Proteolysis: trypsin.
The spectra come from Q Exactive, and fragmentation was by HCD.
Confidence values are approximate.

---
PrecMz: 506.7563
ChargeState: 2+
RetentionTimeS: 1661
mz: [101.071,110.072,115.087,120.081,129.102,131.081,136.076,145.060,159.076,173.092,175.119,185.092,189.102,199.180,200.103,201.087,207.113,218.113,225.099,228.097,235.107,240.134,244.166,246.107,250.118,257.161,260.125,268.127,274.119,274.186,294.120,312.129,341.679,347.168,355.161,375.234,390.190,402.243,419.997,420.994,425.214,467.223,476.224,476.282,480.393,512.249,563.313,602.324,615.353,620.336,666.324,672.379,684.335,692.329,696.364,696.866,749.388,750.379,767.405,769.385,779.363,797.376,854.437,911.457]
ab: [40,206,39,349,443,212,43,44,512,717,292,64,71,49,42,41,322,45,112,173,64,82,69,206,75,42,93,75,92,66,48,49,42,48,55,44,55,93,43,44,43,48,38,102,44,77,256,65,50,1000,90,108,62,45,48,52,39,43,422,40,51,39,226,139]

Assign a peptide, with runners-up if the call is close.
* TGSFGSTTVR (prob. 99%)

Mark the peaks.
imm(F) (120.08) | a2 (131.08) | internal GS (145.06) | b2 (159.08) | y1 (175.12) | internal SF-CO (207.11) | a3 (218.11) | b3-H2O (228.10) | internal SF (235.11) | b3 (246.11) | y2-NH3 (257.16) | y2 (274.19) | y3 (375.23) | y4 (476.28) | y5 (563.31) | y6-H2O (602.32) | y6 (620.34) | y7-H2O (749.39) | y7-NH3 (750.38) | y7 (767.41) | y8 (854.44) | y9 (911.46)

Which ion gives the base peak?
The ion y6 gives the peak at m/z 620.336; it corresponds to the last 6 residues (GSTTVR), charge 1+.

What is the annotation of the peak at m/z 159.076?
The signal at m/z 159.076 is annotated b2: the first 2 residues (TG), charge 1+.